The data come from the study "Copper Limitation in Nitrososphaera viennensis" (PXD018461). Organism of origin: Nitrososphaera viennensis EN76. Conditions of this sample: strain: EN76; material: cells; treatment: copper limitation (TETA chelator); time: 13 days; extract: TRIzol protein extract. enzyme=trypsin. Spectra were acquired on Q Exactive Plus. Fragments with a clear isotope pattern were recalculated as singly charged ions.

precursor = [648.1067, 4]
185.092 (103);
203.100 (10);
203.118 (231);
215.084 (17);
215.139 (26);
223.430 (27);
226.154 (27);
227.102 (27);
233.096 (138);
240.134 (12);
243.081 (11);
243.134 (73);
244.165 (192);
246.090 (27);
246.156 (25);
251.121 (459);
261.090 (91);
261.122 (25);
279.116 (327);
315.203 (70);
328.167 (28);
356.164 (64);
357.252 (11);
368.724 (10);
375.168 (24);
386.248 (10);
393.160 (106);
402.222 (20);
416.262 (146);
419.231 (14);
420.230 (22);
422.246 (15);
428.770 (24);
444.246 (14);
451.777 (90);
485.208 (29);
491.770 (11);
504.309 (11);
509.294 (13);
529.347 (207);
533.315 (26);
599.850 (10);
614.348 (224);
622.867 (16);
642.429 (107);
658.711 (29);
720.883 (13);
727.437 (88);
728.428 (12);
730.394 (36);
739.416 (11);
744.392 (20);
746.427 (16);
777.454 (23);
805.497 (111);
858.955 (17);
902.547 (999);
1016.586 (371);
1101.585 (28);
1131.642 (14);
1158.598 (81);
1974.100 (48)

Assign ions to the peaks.
244.165 = y2, 315.203 = y3, 444.246 = y4, 614.348 = y6, 727.437 = y7, 1131.642 = y10, 622.867 = y11(2+), 1974.100 = y17, 658.711 = y17(3+), 739.416 = y19(3+), 261.090 = b2, 491.770 = b8(2+), 226.154 = y2-H2O, 243.081 = b2-H2O, 356.164 = b3-H2O, 485.208 = b4-H2O, 1101.585 = b9-H2O, 720.883 = b12-H2O(2+), 858.955 = b14-H2O(2+), 233.096 = a2, 730.394 = internal PLRHPE, 744.392 = internal PEIFEK

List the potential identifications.
EMIELPLRHPEIFEKLGIEAPK
Estimated probability: 0.99

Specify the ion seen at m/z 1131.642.
The m/z 1131.642 peak is y10, meaning the last 10 residues (FEKLGIEAPK), charge 1+.

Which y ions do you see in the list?
y2, y3, y4, y6, y7, y10, y11, y17 and y19.

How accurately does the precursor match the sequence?
The theoretical m/z is 648.1082, which gives an error of -2.3 ppm.

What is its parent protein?
AAA family ATPase, CDC48 subfamily protein (cdc48-2, A0A060HP91), residues 198 to 219 (other genes whose proteins hold it: 2).